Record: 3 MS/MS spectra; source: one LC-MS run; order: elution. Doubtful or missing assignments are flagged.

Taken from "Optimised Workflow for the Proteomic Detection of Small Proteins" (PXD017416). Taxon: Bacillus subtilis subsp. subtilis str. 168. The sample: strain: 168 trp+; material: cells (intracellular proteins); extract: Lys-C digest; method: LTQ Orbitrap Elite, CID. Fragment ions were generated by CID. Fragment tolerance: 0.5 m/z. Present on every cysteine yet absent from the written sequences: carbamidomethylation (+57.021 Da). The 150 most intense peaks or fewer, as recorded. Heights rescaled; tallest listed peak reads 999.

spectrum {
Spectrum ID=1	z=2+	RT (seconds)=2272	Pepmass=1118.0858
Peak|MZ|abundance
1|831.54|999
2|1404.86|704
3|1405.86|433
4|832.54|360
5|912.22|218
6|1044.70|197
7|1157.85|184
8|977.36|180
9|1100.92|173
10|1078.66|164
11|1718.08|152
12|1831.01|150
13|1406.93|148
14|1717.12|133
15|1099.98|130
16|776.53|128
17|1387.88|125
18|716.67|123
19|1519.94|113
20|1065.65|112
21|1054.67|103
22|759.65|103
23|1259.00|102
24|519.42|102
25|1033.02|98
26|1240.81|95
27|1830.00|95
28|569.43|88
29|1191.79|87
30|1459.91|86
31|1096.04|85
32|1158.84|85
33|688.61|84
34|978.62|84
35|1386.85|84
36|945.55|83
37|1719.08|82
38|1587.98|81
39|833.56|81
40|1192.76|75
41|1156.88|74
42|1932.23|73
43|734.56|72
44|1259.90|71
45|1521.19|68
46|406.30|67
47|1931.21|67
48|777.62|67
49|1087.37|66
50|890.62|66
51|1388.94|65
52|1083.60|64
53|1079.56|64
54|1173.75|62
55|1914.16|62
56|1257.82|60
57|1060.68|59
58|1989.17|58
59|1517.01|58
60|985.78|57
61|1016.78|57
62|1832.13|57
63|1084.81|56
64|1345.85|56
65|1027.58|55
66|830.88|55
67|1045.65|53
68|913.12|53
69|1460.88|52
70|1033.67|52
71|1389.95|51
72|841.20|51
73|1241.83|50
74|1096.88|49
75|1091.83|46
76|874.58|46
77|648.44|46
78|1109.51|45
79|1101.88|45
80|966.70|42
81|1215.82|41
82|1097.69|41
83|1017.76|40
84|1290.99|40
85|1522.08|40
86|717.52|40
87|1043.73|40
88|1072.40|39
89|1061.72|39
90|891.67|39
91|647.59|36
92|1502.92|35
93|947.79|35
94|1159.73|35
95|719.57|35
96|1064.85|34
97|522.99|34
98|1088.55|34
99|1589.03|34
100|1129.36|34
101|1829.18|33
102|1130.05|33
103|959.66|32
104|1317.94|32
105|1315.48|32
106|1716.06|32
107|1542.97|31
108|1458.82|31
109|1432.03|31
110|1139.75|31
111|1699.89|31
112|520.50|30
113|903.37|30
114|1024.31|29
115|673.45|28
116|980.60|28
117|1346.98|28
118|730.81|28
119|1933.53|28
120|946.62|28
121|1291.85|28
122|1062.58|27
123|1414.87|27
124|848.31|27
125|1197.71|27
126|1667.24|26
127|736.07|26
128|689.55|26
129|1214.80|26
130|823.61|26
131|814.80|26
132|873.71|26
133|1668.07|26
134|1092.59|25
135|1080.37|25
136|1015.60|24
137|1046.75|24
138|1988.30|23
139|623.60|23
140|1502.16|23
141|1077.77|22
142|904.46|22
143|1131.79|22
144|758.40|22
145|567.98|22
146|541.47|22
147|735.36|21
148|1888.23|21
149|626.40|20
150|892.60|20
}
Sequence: AVIERFN(deam)NVLTSNGAEITGTK
Confidence: 95%
Modifications: deamidation on N7
Calculated mass: 2234.1543 Da
Bonds covered: 15 of 20
Source protein: Small ribosomal subunit protein bS6 (rpsF, P21468)
Location: 21-41
Fragment annotation: 831.54 = b(7), 1404.86 = y(14), 1405.86 = y(14)+i, 832.54 = b(7)+i, 912.22 = y(17)²⁺, 1044.70 = b(9), 1157.85 = b(10), 1078.66 = y(11), 1718.08 = b(16)+i, 1717.12 = b(16), 776.53 = y(8), 1387.88 = y(14)-NH3, 716.67 = b(6), 1519.94 = y(15), 519.42 = y(5), 1033.02 = y(19)²⁺, 1240.81 = b(11)-H2O, 1830.00 = b(17), 569.43 = b(5), 1191.79 = y(12), 1459.91 = b(13), 1158.84 = b(10)+i, 688.61 = a(6), 1386.85 = y(14)-H2O, 945.55 = b(8), 1587.98 = b(15), 1192.76 = y(12)+i, 1932.23 = b(18)+i, 406.30 = y(4), 1931.21 = b(18), 777.62 = y(8)+i, 890.62 = y(9), 1388.94 = y(14)-NH3+i, 1079.56 = y(11)+i, 1173.75 = y(12)-H2O, 1914.16 = b(18)-NH3, 1060.68 = y(11)-H2O, 1517.01 = b(14), 1016.78 = a(9), 1345.85 = b(12), 1027.58 = b(9)-NH3, 1045.65 = b(9)+i, 1460.88 = b(13)+i, 648.44 = y(6), 717.52 = b(6)+i, 891.67 = y(9)+i, 719.57 = y(7), 1589.03 = b(15)+i, 959.66 = y(10)-H2O, 1139.75 = b(10)-H2O, 1699.89 = b(16)-NH3, 520.50 = y(5)+i, 1346.98 = b(12)+i, 946.62 = b(8)+i, 541.47 = a(5)

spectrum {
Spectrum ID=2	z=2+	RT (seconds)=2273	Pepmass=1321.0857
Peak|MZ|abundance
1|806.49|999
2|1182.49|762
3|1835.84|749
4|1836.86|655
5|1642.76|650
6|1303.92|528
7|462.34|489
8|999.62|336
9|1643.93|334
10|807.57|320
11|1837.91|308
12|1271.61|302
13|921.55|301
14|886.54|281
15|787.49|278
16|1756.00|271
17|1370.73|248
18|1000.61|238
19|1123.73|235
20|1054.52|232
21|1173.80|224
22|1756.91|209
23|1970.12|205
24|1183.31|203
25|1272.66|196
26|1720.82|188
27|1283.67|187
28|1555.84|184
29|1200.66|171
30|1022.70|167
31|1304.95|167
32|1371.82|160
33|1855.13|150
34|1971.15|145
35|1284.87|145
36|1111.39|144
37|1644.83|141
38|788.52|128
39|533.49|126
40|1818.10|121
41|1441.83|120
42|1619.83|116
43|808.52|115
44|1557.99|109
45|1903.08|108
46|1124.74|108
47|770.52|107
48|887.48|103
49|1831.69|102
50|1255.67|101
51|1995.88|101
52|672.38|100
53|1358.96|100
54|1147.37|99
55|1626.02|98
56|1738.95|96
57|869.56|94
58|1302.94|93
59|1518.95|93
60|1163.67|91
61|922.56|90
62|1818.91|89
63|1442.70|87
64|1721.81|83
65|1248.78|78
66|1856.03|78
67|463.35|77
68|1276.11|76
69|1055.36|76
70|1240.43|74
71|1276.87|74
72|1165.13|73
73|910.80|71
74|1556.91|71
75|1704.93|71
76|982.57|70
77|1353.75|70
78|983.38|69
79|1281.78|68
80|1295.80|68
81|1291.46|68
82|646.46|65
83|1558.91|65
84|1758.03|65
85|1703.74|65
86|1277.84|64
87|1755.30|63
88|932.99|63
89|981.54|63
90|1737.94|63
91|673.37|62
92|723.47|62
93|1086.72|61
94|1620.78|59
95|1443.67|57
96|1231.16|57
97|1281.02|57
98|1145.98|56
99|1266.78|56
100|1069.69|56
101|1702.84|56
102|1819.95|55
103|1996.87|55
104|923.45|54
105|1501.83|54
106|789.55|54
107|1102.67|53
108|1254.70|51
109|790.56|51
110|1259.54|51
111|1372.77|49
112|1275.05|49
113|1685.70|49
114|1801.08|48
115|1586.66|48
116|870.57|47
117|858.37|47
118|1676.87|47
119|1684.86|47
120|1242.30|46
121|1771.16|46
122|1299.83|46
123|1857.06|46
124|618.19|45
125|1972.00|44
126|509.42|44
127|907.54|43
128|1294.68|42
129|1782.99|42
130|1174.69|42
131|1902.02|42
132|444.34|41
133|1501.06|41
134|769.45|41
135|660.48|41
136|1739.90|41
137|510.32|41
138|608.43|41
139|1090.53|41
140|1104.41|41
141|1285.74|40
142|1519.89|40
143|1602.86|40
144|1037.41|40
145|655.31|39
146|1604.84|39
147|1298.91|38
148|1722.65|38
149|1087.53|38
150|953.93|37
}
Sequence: YDAANHDVISNASCTTN(deam)CLAPFAK
Confidence: 99%
Modifications: deamidation on N17
Calculated mass: 2640.1585 Da
Bonds covered: 16 of 23
Source protein: Glyceraldehyde-3-phosphate dehydrogenase 1 (gapA, P09124)
Location: 139-162
Fragment annotation: 806.49 = y(7), 1182.49 = y(22)²⁺ or b(11)-H2O, 1835.84 = b(17), 1836.86 = b(17)+i, 1642.76 = y(15), 462.34 = y(4), 999.62 = b(9), 1643.93 = y(15)+i, 807.57 = y(7)+i, 1271.61 = b(12), 921.55 = y(8), 886.54 = b(8), 787.49 = b(7), 1756.00 = y(16), 1370.73 = y(12), 1000.61 = b(9)+i, 1123.73 = y(10), 1756.91 = y(16)+i, 1970.12 = y(18), 1272.66 = b(12)+i, 1720.82 = b(16), 1283.67 = y(11), 1555.84 = y(14), 1200.66 = b(11), 1022.70 = y(9), 1371.82 = y(12)+i, 1855.13 = y(17), 1971.15 = y(18)+i, 1111.39 = y(20)²⁺, 533.49 = y(5), 1441.83 = y(13), 1619.83 = b(15), 1124.74 = y(10)+i, 770.52 = b(7)-NH3, 887.48 = b(8)+i, 1995.88 = b(18), 672.38 = b(6), 1358.96 = b(13), 1738.95 = y(16)-NH3, 869.56 = b(8)-NH3 or y(16)-H2O²⁺, 1518.95 = b(14), 922.56 = y(8)+i, 1442.70 = y(13)+i, 1721.81 = b(16)+i, 1856.03 = y(17)+i, 463.35 = y(4)+i, 1556.91 = y(14)+i, 1704.93 = b(16)-NH3+i, 982.57 = b(9)-NH3, 1353.75 = y(12)-NH3, 646.46 = y(6), 1703.74 = b(16)-NH3, 981.54 = b(9)-H2O, 1737.94 = y(16)-H2O, 1086.72 = b(10), 1620.78 = b(15)+i, 1069.69 = b(10)-NH3, 1702.84 = b(16)-H2O, 1996.87 = b(18)+i, 1501.83 = b(14)-NH3, 1254.70 = b(12)-NH3, 444.34 = y(4)-H2O, 1739.90 = y(16)-NH3+i, 1519.89 = b(14)+i, 1602.86 = b(15)-NH3, 655.31 = b(6)-NH3, 1087.53 = b(10)+i

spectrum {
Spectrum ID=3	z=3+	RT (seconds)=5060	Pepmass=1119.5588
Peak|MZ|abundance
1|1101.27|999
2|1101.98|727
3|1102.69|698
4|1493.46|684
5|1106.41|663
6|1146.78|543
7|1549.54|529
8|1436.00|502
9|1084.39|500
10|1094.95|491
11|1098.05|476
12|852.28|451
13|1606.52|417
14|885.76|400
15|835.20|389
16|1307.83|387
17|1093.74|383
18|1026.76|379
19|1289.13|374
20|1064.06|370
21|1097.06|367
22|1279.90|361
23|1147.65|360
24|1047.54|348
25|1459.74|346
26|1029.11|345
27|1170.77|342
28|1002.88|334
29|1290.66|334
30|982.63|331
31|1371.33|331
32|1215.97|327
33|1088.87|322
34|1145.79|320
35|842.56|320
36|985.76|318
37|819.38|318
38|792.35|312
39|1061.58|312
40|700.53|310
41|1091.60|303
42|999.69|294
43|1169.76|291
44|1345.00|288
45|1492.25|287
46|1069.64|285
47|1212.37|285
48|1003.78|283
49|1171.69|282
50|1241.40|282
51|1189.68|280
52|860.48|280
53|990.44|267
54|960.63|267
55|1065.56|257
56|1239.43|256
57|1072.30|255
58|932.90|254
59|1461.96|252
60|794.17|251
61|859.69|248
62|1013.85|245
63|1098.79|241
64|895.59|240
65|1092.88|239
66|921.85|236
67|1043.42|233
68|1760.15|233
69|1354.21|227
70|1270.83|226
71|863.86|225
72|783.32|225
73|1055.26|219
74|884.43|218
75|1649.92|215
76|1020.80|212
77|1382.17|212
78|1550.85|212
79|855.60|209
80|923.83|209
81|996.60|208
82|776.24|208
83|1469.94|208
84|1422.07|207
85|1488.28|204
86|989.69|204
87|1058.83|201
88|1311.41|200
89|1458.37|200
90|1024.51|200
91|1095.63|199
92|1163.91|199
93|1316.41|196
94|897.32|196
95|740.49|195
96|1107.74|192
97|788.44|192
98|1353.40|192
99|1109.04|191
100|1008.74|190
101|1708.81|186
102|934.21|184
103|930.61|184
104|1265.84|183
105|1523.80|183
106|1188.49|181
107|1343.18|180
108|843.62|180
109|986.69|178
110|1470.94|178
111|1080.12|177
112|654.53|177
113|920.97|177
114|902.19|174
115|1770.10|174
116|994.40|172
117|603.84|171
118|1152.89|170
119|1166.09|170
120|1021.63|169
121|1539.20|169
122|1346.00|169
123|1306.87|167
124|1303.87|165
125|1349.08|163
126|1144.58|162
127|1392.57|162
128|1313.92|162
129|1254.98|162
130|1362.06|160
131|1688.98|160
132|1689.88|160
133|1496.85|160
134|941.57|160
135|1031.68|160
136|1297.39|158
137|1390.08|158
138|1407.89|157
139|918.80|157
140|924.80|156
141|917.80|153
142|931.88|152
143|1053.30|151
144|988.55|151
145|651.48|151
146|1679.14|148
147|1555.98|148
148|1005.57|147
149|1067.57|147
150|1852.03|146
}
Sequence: YNQLLRIEDQLAETAQYHGINSFYN(deam)LNK
Confidence: 40%
Other candidates: YNQLLRIEDQLAETAQYHGIN(deam)SFYNLNK, 15%; YNQLLRIEDQLAETAQ(deam)YHGINSFYNLNK, 10%; YNQLLRIEDQLAETAQYHGINSFYNLN(deam)K, 5%
The peaks do not settle the modification site.
Fragment annotation (best match): 1106.41 = y(19)²⁺, 885.76 = y(15)²⁺, 1307.83 = y(11), 1279.90 = b(22)²⁺, 1170.77 = y(10), 1145.79 = b(9), 1492.25 = b(25)²⁺, 1171.69 = y(10)+i, 788.44 = b(6), 1353.40 = b(23)²⁺